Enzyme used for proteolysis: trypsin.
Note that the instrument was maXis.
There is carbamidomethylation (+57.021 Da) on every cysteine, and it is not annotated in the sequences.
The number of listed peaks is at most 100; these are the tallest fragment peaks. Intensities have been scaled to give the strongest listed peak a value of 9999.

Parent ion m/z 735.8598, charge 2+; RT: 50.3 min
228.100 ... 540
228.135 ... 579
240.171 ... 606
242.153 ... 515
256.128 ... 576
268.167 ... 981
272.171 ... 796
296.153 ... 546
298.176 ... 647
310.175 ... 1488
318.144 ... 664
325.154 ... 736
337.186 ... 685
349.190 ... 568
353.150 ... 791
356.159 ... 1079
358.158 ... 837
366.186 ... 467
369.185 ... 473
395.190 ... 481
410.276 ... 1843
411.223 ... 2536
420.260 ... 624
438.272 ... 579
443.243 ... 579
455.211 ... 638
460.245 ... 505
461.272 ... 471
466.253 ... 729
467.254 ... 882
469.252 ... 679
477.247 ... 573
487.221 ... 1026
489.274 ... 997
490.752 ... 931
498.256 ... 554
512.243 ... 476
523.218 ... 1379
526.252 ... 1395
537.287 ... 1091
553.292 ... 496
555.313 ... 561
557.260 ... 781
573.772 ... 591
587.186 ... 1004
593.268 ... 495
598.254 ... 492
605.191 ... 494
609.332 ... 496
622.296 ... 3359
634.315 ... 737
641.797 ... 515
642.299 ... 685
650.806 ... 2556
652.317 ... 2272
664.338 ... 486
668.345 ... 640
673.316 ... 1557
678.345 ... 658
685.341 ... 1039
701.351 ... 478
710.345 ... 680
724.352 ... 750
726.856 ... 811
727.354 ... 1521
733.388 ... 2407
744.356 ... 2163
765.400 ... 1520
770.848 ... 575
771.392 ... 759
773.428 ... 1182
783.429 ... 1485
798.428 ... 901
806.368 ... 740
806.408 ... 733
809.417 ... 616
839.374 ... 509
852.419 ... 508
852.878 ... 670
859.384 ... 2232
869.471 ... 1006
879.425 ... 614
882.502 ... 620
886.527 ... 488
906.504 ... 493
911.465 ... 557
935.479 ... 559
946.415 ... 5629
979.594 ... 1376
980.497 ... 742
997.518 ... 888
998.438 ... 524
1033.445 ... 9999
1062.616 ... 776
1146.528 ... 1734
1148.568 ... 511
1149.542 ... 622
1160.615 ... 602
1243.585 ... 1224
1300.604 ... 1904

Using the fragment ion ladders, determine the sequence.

Converting the precursor at m/z 735.8598 (2+) to neutral mass gives 1469.705 Da.

The y ions, taken from the C-terminus, build up from water plus a proton (19.018):
y2 310.175: +291.157 = possibly K + Y
y3 411.223: +101.048 = T
y4 526.252: +115.029 = D
y5 673.316: +147.064 = F
y6 744.356: +71.040 = A
y7 859.384: +115.028 = D
y8 946.415: +87.031 = S
y9 1033.445: +87.030 = S
y10 1146.528: +113.083 = L/I
y11 1243.585: +97.057 = P
y12 1300.604: +57.019 = G
Whole peptide (MH+) minus the last y ion: 170.11 = possibly A + V, or G + L/I

b ladder, starting at 1.007 for a proton, read from the N-terminus:
b? 228.135: +227.128 = possibly A + R, or L/I + N, or Q + V
b? 438.272: +210.137 = possibly L/I + P
b? 727.354: +289.082 = possibly C(+57.02) + E

These steps get as far as (170.11 Da)GPLSSDAFDT(291.157 Da), leaving the gaps open. Any L could be I.

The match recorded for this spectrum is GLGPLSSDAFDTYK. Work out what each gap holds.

GL accounts for the 170.11 gap (calc. 170.106).
YK accounts for the 291.157 gap (calc. 291.158).
Total: 1469.704 Da calculated, 1469.705 Da from the precursor.

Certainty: 0.99
Identified fragments:
- b3, 228.14
- internal LGP, 268.17
- internal PLS, 298.18
- y2, 310.18
- a5, 410.28
- y3, 411.22
- b5-H2O, 420.26
- b5, 438.27
- y4, 526.25
- y10^2, 573.77
- y11^2, 622.30
- y12-H2O^2, 641.80
- y12-NH3^2, 642.30
- y12^2, 650.81
- y5, 673.32
- p-H2O^2, 726.86
- b8, 727.35
- y6, 744.36
- y7, 859.38
- y8, 946.42
- y9, 1033.45
- y10, 1146.53
- y11, 1243.59
- y12, 1300.60